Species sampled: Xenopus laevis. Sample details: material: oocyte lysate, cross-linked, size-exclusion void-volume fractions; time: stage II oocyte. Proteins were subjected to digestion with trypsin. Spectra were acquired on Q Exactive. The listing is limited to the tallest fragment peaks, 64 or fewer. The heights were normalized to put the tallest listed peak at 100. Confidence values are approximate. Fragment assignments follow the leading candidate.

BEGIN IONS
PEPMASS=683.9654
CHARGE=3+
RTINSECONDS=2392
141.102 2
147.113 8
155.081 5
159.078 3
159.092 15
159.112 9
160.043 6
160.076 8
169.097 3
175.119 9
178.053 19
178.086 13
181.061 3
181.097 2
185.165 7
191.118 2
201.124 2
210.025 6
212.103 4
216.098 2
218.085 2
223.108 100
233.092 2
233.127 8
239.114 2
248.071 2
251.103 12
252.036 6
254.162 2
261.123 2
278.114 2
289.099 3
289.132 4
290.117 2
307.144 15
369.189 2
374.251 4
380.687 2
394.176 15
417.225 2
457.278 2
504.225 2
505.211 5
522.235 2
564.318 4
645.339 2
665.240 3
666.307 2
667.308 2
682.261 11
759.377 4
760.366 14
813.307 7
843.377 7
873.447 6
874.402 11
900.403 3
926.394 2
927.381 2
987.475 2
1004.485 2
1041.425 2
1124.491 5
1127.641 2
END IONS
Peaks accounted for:
147.113: y1 +K
307.144: y2 +C(cam)
394.176: y3 +S
522.235: y4 +Q
682.261: y5 +C(cam)
813.307: y6 +M
926.394: y7 +I
1041.425: y8 +D
843.377: y13++
900.403: y14++ +N
251.103: b2 +SY
289.132: y2-H2O
290.117: y2-NH3
504.225: y4-H2O
505.211: y4-NH3
665.240: y5-NH3
233.092: b2-H2O
223.108: a2
212.103: internal NP
216.098: internal QS
233.127: internal PY-CO
248.071: internal SC(cam)
261.123: internal PY
278.114: internal YN
289.099: internal C(cam)Q
417.225: internal PYR
645.339: internal PYRVE
760.366: internal PYRVED
Proposed peptide: SYNPYRVEDIMC(cam)QSC(cam)K
How sure: confident
Next best: none in contention
Chemical formula: C85H132N24O29S3; Precursor mass error: -0.5 ppm; Bond coverage: 10 of 15; Precursor neutral mass: 2048.874 Da; Residues whose order the peaks leave open: S1-Y2, P4-E8